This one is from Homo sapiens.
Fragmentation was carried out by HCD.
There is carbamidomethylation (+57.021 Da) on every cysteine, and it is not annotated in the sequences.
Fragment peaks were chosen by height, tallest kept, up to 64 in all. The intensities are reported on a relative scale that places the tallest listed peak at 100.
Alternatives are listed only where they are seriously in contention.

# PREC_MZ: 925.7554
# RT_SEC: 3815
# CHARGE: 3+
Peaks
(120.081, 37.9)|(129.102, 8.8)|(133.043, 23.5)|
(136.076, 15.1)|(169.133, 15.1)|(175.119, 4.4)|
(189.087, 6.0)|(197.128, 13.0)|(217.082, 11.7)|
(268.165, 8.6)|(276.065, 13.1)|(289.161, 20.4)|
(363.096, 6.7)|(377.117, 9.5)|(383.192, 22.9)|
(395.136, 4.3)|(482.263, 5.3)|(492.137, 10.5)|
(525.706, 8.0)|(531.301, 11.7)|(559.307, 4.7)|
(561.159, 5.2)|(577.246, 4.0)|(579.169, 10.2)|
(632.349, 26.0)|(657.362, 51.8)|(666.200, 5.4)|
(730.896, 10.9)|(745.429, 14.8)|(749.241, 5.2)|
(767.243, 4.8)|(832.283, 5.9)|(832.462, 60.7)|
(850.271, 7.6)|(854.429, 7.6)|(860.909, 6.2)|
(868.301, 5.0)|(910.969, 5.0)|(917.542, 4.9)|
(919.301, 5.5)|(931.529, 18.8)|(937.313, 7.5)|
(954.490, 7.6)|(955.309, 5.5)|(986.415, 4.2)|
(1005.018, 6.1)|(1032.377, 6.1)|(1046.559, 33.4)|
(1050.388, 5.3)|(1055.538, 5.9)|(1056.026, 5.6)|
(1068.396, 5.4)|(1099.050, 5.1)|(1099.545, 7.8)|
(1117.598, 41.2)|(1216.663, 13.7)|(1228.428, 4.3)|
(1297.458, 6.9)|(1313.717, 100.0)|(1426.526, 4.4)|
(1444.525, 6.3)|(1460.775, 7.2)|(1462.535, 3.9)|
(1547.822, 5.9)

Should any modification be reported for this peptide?
No.

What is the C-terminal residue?
Aspartate, written D.

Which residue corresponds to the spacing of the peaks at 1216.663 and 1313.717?
The gap is 97.054, which matches proline (P), residue mass 97.053.

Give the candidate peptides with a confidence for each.
TDCDSSTTSLCSFPVANVSLTKGGRD - almost certain

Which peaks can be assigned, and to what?
Imm-F	120.081
Imm-C(cam)	133.043
internal PV-CO	169.133
a2	189.087
internal PV	197.128
b2	217.082
internal PVA	268.165
internal DC	276.065
internal CDS	363.096
b3	377.117
internal CSF	395.136
b4	492.137
y11 2+	559.307
b5-H2O	561.159
b5	579.169
y13 2+	657.362
b6	666.200
y14 2+	730.896
b7-H2O	749.241
b7	767.243
b8-H2O	850.271
y16 2+	854.429
b8	868.301
y17 2+	910.969
b9-H2O	937.313
y18 2+	954.490
y19 2+	1005.018
y10	1046.559
b10-H2O	1050.388
y20 2+	1055.538
b10	1068.396
y21 2+	1099.050
y21 2+ M+1	1099.545
y11	1117.598
y12	1216.663
b11	1228.428
b12-H2O	1297.458
y13	1313.717
b13-H2O	1444.525
y14	1460.775
b13	1462.535
y15	1547.822